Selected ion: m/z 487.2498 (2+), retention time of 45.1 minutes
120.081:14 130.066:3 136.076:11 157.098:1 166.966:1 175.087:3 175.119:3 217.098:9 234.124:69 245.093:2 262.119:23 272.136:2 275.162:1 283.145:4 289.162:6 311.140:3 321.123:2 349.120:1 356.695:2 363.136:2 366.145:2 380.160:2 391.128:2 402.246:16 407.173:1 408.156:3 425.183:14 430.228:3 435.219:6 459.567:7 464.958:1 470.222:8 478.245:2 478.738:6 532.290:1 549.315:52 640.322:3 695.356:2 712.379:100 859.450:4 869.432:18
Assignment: NFYFINR, confident
Mods: none
Monoisotopic mass: 972.4818 Da
Precursor mass error: +3.4 ppm
From protein: Interferon beta (IFNB1, P01574)
Protein positions: 174-180
Measured neutral mass: 972.485 Da
Stretches of unproven order: none
Fragment ions: immonium F at 120.081, immonium Y at 136.076, y1 at 175.119, a2 at 234.124, b2-NH3 at 245.093, b2 at 262.119, y2-NH3 at 272.136, y4++ at 275.162, internal-FY-CO at 283.145, y2 at 289.162, internal-FY at 311.140, y5++ at 356.695, y3 at 402.246, b3-H2O at 407.173, b3-NH3 at 408.156, b3 at 425.183, y6++ at 430.228, p-H2O++ at 478.245, p-NH3++ at 478.738, y4-NH3 at 532.290, y4 at 549.315, y5-NH3 at 695.356, y5 at 712.379, y6 at 859.450

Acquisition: The biological material was derived from Homo sapiens. The proteins underwent trypsin digestion. Frag. method: HCD.